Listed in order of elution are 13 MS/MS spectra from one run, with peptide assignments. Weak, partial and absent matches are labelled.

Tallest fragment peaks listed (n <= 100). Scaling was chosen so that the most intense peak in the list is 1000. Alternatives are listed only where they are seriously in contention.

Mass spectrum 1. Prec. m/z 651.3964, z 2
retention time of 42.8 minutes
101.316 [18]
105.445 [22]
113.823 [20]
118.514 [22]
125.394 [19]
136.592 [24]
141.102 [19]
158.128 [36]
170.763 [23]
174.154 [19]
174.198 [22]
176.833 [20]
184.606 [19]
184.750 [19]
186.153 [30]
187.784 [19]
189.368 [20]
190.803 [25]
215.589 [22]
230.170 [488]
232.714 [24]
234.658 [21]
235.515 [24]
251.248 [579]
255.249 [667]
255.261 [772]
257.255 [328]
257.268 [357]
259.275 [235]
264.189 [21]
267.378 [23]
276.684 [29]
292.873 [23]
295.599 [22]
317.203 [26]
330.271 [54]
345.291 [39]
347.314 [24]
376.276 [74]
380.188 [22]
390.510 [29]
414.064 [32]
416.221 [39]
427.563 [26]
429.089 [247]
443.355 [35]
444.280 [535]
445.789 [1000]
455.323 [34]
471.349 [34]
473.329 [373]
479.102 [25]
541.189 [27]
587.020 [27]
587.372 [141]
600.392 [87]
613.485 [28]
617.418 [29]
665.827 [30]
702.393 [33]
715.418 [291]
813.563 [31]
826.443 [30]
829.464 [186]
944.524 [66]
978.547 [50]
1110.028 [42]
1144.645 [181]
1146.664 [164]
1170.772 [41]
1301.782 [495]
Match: K(tmt)LEDNPK(tmt)
Assignment confidence: 85%
Not ruled out: other 15%
Annotated peaks: 230.170 -> intact tag | 330.271 -> a1 | 376.276 -> y1 | 416.221 -> y5++ | 443.355 -> a2 | 471.349 -> b2 | 473.329 -> y2 | 587.372 -> y3 | 600.392 -> b3 | 702.393 -> y4 | 715.418 -> b4 | 829.464 -> b5 | 944.524 -> y6 | 1301.782 -> p

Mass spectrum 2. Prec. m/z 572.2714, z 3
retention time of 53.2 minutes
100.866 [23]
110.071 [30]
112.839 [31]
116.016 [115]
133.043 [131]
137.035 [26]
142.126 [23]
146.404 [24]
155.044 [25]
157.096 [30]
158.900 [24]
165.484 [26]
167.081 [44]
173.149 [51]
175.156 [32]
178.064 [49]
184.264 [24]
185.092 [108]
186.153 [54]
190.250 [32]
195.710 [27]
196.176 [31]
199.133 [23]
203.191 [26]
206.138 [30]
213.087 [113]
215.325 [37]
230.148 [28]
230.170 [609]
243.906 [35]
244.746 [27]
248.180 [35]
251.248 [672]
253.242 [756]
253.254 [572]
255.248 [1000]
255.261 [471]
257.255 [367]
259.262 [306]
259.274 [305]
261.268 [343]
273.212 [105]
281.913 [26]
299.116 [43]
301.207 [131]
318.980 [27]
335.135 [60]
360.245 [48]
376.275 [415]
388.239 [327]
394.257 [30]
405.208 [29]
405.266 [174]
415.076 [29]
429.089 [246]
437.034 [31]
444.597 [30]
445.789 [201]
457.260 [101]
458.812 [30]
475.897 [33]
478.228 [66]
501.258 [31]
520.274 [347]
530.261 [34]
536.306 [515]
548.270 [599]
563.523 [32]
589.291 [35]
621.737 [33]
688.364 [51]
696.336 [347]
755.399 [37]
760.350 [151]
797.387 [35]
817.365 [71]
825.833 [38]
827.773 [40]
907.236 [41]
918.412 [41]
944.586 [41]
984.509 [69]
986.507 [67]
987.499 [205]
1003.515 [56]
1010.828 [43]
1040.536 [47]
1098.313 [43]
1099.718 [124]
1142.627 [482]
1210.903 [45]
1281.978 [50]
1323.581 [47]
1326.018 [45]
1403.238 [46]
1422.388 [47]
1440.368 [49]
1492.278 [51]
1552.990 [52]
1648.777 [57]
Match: (tmt)-ASC(cam)PDGTTC(cam)C(cam)K(tmt)
Assignment confidence: 99%
Annotated peaks: 133.043 -> imm C(cam) | 230.170 -> intact tag | 273.212 -> a1 | 301.207 -> b1 | 360.245 -> a2 | 376.275 -> y1 | 388.239 -> b2 | 478.228 -> y6++ | 520.274 -> a3 | 530.261 -> b3-H2O | 536.306 -> y2 | 548.270 -> b3 | 696.336 -> y3 | 760.350 -> b5 | 797.387 -> y4 | 817.365 -> b6 | 918.412 -> b7

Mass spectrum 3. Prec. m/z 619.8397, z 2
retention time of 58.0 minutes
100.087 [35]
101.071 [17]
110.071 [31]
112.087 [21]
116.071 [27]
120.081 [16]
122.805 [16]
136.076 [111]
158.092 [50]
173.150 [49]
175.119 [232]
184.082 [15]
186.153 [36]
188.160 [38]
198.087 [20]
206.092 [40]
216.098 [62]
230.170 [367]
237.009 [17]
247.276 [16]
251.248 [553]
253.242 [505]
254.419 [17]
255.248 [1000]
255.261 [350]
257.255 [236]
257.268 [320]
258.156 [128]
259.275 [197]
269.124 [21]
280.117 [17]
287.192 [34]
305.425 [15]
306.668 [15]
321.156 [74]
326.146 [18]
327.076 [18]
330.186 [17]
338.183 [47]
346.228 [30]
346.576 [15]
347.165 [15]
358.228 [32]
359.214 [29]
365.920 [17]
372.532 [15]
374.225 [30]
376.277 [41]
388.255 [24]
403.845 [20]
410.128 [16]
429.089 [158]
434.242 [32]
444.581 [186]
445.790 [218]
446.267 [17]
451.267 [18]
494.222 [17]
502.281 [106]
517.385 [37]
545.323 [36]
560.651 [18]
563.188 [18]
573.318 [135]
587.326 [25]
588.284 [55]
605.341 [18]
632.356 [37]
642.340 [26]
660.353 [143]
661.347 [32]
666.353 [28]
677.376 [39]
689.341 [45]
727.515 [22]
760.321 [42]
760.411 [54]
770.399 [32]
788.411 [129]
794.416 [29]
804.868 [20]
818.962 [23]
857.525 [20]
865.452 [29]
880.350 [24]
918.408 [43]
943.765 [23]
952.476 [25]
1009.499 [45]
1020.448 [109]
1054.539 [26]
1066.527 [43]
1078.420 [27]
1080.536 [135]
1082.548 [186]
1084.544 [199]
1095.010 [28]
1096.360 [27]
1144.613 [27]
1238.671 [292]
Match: (tmt)-GSAGASQLYR
Assignment confidence: 99%
Annotated peaks: 101.071 -> imm Q | 112.087 -> imm R-NH3 | 136.076 -> imm Y | 158.092 -> y1-NH3 | 175.119 -> y1 | 230.170 -> intact tag | 287.192 -> b1 | 321.156 -> y2-NH3 | 338.183 -> y2 | 346.228 -> a2 | 374.225 -> b2 | 434.242 -> y3-NH3 | 451.267 -> y3 | 502.281 -> b4 | 545.323 -> a5 | 573.318 -> b5 | 632.356 -> a6 | 642.340 -> b6-H2O | 660.353 -> b6 | 666.353 -> y5 | 760.411 -> a7 | 770.399 -> b7-H2O | 788.411 -> b7 | 794.416 -> y7 | 865.452 -> y8 | 952.476 -> y9 | 1238.671 -> p

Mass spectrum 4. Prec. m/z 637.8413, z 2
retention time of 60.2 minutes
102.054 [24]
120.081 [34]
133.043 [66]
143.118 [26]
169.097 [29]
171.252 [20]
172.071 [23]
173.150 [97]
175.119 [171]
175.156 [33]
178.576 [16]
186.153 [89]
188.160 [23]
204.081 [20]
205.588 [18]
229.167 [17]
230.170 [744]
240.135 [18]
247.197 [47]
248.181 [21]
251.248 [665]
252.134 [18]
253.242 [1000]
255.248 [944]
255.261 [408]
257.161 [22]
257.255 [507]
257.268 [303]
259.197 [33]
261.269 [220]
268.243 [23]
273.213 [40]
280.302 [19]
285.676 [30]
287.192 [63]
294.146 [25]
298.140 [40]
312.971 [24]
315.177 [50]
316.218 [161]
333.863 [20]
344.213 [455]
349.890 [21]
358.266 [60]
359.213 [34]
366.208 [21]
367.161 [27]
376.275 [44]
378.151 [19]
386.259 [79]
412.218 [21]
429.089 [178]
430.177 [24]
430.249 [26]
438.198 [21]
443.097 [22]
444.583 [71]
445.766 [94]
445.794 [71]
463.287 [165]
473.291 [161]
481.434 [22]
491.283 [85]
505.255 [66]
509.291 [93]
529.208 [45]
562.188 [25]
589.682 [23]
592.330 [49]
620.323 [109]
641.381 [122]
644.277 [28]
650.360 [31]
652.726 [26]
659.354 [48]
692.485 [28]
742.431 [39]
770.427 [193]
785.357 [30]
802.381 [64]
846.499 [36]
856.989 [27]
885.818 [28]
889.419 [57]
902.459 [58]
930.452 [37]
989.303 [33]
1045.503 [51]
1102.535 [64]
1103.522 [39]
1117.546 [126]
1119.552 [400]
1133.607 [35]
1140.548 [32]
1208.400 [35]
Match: (tmt)-GVSPAEC(cam)AVR
Assignment confidence: 85%
Not ruled out: other 15%
Annotated peaks: 102.054 -> imm E | 133.043 -> imm C(cam) | 175.119 -> y1 | 230.170 -> intact tag | 257.161 -> y2-NH3 | 259.197 -> a1 | 287.192 -> b1 | 358.266 -> a2 | 386.259 -> b2 | 473.291 -> b3 | 505.255 -> y4 | 641.381 -> b5 | 742.431 -> a6 | 770.427 -> b6 | 785.357 -> y7-NH3 | 802.381 -> y7 | 889.419 -> y8 | 902.459 -> a7 | 930.452 -> b7

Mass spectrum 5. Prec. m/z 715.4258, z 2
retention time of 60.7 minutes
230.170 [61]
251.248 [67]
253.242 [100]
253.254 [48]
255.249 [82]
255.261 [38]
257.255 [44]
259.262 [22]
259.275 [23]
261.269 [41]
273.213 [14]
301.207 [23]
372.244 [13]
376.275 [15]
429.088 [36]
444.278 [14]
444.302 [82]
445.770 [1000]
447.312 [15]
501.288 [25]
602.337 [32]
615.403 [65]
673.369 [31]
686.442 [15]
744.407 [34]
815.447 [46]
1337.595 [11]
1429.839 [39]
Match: (tmt)-AAETAAAPAAK(tmt)
Assignment confidence: 99%
Annotated peaks: 230.170 -> intact tag | 273.213 -> a1 | 301.207 -> b1 | 372.244 -> b2 | 376.275 -> y1 | 447.312 -> y2 | 501.288 -> b3 | 602.337 -> b4 | 615.403 -> y4 | 673.369 -> b5 | 686.442 -> y5 | 744.407 -> b6 | 815.447 -> b7 | 1429.839 -> p

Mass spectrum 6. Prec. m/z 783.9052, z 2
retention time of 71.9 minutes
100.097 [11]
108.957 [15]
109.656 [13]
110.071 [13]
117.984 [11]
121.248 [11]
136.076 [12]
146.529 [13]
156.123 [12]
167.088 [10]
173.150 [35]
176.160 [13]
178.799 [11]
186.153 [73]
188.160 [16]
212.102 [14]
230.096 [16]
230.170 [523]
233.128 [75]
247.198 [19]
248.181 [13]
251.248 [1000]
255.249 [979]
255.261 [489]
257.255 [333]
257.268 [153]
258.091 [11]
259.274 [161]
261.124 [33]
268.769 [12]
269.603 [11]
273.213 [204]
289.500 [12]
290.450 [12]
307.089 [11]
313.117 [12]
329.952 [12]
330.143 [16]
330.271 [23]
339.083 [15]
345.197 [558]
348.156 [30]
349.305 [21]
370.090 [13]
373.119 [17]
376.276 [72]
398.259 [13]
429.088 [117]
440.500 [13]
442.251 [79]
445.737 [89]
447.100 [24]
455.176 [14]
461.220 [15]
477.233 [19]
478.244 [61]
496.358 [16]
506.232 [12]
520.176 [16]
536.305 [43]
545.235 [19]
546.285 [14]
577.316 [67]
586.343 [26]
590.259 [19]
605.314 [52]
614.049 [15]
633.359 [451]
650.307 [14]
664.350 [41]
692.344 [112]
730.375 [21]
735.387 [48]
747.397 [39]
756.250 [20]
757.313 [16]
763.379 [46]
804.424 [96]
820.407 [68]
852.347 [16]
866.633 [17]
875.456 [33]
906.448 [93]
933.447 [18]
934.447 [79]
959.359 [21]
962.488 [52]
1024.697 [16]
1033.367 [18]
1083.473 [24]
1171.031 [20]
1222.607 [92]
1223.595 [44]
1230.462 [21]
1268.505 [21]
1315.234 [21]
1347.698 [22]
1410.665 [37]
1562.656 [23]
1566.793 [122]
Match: (tmt)-DPYSAGNPC(cam)K(tmt)
Assignment confidence: 99%
Annotated peaks: 136.076 -> imm Y | 230.170 -> intact tag | 330.143 -> internal SAGN | 345.197 -> b1 | 348.156 -> internal PYS | 376.276 -> y1 | 442.251 -> b2 | 536.305 -> y2 | 577.316 -> a3 | 590.259 -> internal PYSAGN | 605.314 -> b3 | 633.359 -> y3 | 664.350 -> a4 | 692.344 -> b4 | 730.375 -> y4-NH3 | 735.387 -> a5 | 747.397 -> y4 | 763.379 -> b5 | 804.424 -> y5 | 820.407 -> b6 | 875.456 -> y6 | 906.448 -> a7 | 934.447 -> b7 | 962.488 -> y7 | 1222.607 -> y9 | 1566.793 -> p

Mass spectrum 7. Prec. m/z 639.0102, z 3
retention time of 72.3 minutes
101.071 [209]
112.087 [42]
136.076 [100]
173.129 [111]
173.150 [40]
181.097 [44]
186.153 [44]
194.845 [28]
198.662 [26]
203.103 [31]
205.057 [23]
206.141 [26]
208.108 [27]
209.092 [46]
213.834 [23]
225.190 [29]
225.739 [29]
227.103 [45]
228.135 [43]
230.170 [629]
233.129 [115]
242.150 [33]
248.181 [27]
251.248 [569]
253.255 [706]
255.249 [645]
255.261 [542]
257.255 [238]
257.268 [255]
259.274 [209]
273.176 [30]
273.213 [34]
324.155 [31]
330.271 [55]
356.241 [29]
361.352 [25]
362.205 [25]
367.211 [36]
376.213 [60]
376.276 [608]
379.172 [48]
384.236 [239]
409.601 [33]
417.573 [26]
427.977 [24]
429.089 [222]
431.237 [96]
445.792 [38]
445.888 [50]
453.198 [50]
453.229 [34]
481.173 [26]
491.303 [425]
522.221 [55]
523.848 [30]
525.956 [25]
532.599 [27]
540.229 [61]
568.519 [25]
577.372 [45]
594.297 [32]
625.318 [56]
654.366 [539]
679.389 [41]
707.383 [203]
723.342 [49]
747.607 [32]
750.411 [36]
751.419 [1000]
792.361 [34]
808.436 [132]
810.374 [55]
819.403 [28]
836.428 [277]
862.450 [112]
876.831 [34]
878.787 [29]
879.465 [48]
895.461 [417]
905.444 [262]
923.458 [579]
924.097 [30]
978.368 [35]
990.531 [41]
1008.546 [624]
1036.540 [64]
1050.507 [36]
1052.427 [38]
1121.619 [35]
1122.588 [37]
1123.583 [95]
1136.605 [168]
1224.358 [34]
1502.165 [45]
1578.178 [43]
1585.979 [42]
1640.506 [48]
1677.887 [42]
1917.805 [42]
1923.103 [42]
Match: INRPPEESIQPYDK(tmt)
Assignment confidence: 99%
Annotated peaks: 101.071 -> imm Q | 112.087 -> imm R-NH3 | 136.076 -> imm Y | 228.135 -> b2 | 230.170 -> intact tag | 324.155 -> internal PPE | 356.241 -> a3 | 367.211 -> b3-NH3 | 376.213 -> y4++ | 376.276 -> y1 | 384.236 -> b3 | 431.237 -> y5-H2O++ | 453.198 -> internal PPEE | 453.229 -> b8-H2O++ | 491.303 -> y2 | 540.229 -> internal PPEES | 654.366 -> y3 | 679.389 -> a6 | 707.383 -> b6 | 751.419 -> y4 | 808.436 -> a7 | 819.403 -> b7-NH3 | 836.428 -> b7 | 862.450 -> y5-NH3 | 895.461 -> a8 | 905.444 -> b8-H2O | 923.458 -> b8 | 1008.546 -> a9 | 1036.540 -> b9

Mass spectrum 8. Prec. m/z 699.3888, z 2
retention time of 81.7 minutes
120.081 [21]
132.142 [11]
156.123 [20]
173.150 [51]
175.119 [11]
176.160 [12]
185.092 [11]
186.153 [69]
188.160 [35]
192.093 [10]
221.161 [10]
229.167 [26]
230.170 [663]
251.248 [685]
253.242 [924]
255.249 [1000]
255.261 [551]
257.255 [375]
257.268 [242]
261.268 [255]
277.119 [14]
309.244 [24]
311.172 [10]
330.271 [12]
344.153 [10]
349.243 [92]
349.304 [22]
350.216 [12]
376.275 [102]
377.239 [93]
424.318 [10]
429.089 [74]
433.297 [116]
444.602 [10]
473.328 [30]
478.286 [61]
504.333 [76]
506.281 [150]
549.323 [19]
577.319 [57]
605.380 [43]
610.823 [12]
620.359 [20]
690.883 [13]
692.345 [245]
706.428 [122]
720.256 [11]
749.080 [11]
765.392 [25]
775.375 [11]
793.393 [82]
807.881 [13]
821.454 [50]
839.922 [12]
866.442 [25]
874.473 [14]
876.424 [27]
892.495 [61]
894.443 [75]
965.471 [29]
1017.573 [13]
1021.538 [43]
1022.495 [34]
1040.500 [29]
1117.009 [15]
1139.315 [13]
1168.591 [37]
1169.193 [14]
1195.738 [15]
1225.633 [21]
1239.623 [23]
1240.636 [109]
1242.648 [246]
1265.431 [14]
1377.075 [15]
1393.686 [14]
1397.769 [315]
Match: (tmt)-FEADTTAGK(tmt)
Assignment confidence: 99%
Annotated peaks: 120.081 -> imm F | 230.170 -> intact tag | 349.243 -> a1 | 376.275 -> y1 | 377.239 -> b1 | 433.297 -> y2 | 478.286 -> a2 | 504.333 -> y3 | 506.281 -> b2 | 549.323 -> a3 | 577.319 -> b3 | 605.380 -> y4 | 692.345 -> b4 | 706.428 -> y5 | 765.392 -> a5 | 775.375 -> b5-H2O | 793.393 -> b5 | 821.454 -> y6 | 866.442 -> a6 | 876.424 -> b6-H2O | 892.495 -> y7 | 894.443 -> b6 | 965.471 -> b7 | 1021.538 -> y8 | 1022.495 -> b8 | 1397.769 -> p

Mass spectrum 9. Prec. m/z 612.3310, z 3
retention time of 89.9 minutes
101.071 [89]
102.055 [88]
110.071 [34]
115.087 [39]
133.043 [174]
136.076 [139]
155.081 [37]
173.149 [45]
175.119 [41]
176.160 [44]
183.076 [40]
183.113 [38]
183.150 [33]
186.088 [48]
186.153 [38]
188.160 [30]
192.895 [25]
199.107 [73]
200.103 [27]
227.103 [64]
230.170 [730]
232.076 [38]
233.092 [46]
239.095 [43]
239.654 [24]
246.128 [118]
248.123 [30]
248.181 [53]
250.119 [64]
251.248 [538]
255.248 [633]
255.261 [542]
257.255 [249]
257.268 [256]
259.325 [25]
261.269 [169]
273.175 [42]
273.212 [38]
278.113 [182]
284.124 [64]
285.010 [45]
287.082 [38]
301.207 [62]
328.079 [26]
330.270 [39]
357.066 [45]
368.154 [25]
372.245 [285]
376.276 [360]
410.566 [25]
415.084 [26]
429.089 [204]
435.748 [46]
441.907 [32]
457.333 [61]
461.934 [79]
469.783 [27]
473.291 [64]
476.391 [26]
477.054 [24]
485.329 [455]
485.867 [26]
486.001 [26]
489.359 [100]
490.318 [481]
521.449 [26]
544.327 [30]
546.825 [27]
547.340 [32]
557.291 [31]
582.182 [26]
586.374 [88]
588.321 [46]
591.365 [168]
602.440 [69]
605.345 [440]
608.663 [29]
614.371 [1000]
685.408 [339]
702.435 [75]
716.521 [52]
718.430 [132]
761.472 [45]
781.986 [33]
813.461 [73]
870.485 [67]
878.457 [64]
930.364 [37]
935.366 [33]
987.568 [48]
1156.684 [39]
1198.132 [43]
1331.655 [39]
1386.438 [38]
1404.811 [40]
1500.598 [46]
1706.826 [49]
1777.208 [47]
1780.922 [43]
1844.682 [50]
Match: (tmt)-AALEAQGSC(cam)LN(deam)NK(tmt)
Assignment confidence: 99%
Annotated peaks: 101.071 -> imm Q | 102.055 -> imm E | 133.043 -> imm C(cam) | 230.170 -> intact tag | 273.212 -> a1 | 301.207 -> b1 | 372.245 -> b2 | 376.276 -> y1 | 457.333 -> a3 | 473.291 -> y2-NH3 | 485.329 -> b3 | 490.318 -> y2 | 586.374 -> a4 | 588.321 -> y3-NH3 | 605.345 -> y3 | 614.371 -> b4 | 685.408 -> b5 | 718.430 -> y4 | 813.461 -> b6 | 870.485 -> b7 | 878.457 -> y5

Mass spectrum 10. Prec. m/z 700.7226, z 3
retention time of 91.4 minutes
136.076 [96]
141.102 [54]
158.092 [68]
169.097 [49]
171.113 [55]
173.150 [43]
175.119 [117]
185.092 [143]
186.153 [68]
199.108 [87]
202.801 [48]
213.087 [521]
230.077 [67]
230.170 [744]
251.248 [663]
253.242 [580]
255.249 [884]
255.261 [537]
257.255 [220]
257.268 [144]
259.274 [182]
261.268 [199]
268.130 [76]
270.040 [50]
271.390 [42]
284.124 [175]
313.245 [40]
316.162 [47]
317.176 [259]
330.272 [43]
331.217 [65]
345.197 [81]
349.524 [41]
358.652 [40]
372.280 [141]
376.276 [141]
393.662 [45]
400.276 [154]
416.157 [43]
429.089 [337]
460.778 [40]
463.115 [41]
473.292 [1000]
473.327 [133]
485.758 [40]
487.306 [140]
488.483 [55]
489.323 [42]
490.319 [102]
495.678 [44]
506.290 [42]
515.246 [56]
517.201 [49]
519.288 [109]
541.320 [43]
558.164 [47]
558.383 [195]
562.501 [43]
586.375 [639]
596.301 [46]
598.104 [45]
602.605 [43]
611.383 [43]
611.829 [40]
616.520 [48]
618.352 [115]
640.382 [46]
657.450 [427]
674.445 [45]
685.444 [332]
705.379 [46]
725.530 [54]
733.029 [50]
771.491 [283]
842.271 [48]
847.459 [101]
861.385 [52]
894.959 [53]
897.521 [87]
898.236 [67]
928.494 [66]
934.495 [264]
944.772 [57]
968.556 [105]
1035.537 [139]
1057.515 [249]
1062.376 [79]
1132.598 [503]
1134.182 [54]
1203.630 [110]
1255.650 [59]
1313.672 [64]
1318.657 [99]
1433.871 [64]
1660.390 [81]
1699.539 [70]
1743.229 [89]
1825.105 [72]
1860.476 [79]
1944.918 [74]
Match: K(tmt)DLVPDAPTSTQVSVTGR
Assignment confidence: 85%
Not ruled out: (tmt)-KDLVPDAPTSTQVSVTGR 10%
Annotated peaks for the first candidate: 158.092 -> y1-NH3 | 175.119 -> y1 | 230.170 -> intact tag | 284.124 -> internal PDA | 316.162 -> y3-NH3 | 330.272 -> a1 | 473.292 -> b2 | 515.246 -> internal PTSTQ | 519.288 -> y5 | 558.383 -> a3 | 586.375 -> b3 | 618.352 -> y6 | 657.450 -> a4 | 685.444 -> b4 | 847.459 -> y8 | 897.521 -> b6 | 934.495 -> y9 | 968.556 -> b7 | 1035.537 -> y10 | 1132.598 -> y11 | 1203.630 -> y12 | 1318.657 -> y13

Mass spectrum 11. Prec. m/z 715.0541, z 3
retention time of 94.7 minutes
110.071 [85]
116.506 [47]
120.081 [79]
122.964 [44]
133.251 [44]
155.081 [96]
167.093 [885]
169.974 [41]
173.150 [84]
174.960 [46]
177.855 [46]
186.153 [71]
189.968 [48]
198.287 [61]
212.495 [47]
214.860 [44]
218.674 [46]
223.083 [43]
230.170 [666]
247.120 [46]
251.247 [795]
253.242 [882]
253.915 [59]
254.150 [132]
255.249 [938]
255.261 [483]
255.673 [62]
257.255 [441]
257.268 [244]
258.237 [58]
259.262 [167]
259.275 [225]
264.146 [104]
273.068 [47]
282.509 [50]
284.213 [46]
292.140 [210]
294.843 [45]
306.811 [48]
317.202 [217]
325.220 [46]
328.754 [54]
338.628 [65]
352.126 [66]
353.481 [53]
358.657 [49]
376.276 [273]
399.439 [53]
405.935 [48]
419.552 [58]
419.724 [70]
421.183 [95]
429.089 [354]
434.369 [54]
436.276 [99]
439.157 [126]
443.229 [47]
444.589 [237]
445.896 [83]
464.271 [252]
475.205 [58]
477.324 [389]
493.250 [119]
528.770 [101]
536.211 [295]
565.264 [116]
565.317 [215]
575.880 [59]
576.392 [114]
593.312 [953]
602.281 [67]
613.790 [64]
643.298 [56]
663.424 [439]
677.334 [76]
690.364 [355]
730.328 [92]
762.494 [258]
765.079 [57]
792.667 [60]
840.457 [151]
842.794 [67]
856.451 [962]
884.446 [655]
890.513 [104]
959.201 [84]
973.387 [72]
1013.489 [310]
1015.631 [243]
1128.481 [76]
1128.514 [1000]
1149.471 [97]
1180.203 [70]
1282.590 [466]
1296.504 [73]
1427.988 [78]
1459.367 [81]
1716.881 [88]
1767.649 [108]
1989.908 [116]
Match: (tmt)-SFEPH(cam)EDPGVVSVTK(tmt)
Assignment confidence: 75%
Not ruled out: other 25%
Annotated peaks: 110.071 -> imm H | 120.081 -> imm F | 230.170 -> intact tag | 254.150 -> internal PGV | 317.202 -> b1 | 376.276 -> y1 | 421.183 -> internal EPH(cam) | 436.276 -> a2 | 439.157 -> internal H(cam)ED | 464.271 -> b2 | 477.324 -> y2 | 536.211 -> internal PH(cam)ED | 565.317 -> a3 | 576.392 -> y3 | 593.312 -> b3 | 663.424 -> y4 | 690.364 -> b4 | 762.494 -> y5 | 856.451 -> a5 | 884.446 -> b5 | 1013.489 -> b6 | 1015.631 -> y8 | 1128.514 -> b7 | 1282.590 -> b9

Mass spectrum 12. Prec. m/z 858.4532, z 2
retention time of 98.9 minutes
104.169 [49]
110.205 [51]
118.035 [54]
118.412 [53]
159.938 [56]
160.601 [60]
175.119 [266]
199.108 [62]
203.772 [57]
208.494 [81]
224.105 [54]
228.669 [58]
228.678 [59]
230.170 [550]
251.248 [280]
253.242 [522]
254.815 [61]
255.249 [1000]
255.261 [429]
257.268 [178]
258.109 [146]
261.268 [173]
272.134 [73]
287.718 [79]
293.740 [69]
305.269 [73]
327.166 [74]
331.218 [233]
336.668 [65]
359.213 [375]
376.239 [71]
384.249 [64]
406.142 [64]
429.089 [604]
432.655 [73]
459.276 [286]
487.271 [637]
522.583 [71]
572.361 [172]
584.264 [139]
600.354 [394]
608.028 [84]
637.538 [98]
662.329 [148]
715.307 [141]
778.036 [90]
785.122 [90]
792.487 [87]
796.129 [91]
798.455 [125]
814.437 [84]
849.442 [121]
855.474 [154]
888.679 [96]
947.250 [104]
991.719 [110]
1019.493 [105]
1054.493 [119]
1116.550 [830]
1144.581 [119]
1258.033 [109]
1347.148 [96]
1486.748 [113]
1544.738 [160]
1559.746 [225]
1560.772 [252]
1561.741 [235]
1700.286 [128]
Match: (tmt)-EQLPTGAQEMINR
Assignment confidence: 99%
Annotated peaks: 175.119 -> y1 | 230.170 -> intact tag | 272.134 -> y2-NH3 | 327.166 -> internal PTGA | 331.218 -> a1 | 359.213 -> b1 | 459.276 -> a2 | 487.271 -> b2 | 572.361 -> a3 | 584.264 -> internal PTGAQE | 600.354 -> b3 | 662.329 -> y5 | 798.455 -> b5 | 849.442 -> p-H2O++ | 855.474 -> b6 | 1019.493 -> y9 | 1116.550 -> y10

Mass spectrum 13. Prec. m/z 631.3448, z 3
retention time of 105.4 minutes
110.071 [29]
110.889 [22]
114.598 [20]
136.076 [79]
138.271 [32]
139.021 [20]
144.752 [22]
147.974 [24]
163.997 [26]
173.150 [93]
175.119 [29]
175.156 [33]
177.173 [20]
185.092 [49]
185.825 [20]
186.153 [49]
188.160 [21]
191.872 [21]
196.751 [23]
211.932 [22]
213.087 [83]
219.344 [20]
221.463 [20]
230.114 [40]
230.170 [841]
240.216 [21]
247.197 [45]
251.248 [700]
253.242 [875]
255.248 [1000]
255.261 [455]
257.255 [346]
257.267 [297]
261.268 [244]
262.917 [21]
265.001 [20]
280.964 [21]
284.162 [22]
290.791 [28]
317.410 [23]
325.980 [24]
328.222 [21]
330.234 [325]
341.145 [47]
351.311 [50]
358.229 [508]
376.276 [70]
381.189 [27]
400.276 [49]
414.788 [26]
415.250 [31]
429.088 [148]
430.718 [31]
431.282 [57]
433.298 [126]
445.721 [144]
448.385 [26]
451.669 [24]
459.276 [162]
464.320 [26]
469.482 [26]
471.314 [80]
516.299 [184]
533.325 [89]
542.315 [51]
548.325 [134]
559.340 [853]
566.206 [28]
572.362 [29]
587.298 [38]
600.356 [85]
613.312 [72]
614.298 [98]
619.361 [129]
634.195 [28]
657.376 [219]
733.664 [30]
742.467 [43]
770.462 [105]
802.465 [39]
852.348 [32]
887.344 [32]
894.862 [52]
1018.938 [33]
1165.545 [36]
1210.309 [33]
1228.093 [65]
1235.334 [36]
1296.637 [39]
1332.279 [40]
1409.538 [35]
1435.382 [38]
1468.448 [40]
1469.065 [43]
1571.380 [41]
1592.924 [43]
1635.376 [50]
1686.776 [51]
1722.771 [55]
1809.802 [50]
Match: (tmt)-VAAEGLPDQYADGK(tmt)
Assignment confidence: 90%
Annotated peaks: 136.076 -> imm Y | 230.170 -> intact tag | 376.276 -> y1 | 400.276 -> b2 | 433.298 -> y2 | 471.314 -> b3 | 548.325 -> y3 | 572.362 -> a4 | 600.356 -> b4 | 619.361 -> y4 | 657.376 -> b5 | 742.467 -> a6 | 770.462 -> b6

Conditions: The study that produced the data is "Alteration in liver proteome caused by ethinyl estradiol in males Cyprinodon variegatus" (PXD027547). Sample origin: Cyprinodon variegatus. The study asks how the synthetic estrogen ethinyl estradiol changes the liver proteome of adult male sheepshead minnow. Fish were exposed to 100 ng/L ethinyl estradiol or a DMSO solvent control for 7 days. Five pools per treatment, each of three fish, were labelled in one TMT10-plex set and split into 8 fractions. For digestion, trypsin was used. Source instrument: LTQ Orbitrap Elite.